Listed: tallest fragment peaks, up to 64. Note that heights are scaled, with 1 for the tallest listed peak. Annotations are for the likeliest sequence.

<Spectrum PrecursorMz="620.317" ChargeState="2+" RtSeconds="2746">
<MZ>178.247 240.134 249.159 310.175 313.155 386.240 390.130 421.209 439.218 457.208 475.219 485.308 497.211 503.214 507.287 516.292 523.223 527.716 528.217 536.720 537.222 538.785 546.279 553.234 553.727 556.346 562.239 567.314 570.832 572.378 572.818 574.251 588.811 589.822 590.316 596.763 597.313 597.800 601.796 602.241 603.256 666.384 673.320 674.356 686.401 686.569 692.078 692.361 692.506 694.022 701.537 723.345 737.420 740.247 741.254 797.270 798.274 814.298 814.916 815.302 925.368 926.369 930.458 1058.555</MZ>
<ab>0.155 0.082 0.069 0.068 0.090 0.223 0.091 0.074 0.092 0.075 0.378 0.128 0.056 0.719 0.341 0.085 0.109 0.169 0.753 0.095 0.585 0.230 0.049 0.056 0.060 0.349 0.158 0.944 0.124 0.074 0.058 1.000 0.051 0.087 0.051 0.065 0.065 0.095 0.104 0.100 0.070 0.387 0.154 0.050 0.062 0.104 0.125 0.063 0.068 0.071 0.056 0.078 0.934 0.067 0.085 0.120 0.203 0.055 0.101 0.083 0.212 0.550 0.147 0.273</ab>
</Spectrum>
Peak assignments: y2 at 310.175; y3 at 439.218; y4 at 567.314; y5 at 666.384; y6 at 737.420; y8²⁺ at 507.287; b3 at 390.130; b4 at 503.214; b5 at 574.251; b6 at 673.320; b8 at 930.458; b9 at 1058.555; y3-H2O at 421.209; a4 at 475.219; internal KEK at 386.240; internal VKEK at 485.308
Proposed peptides: {"[Gln->pyro-Glu]-QDYIAVKEKY": 0.99}
Mods: cyclisation to pyroglutamate on the N-terminus; Formula: C58H86N12O18; Calculated mass: 1238.6183 Da; Explained intensity: 48%; Backbone bonds with an ion: 8 of 9; Species: Homo sapiens; Precursor neutral mass: 1238.619 Da; Stretches of unproven order: Q1-D2

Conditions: This sample is of Homo sapiens origin. Conditions of this sample: material: CD34-enriched hematopoietic progenitor cells from mobilized blood; clinical group: benign (no hematological malignancy); extract: HLA class I peptides (W6/32 immunoaffinity); method: nano-LC-MS/MS, Orbitrap Fusion Lumos, CID, positive. The analysis was done without digesting the sample with a protease. MS2 fragmentation method: CID.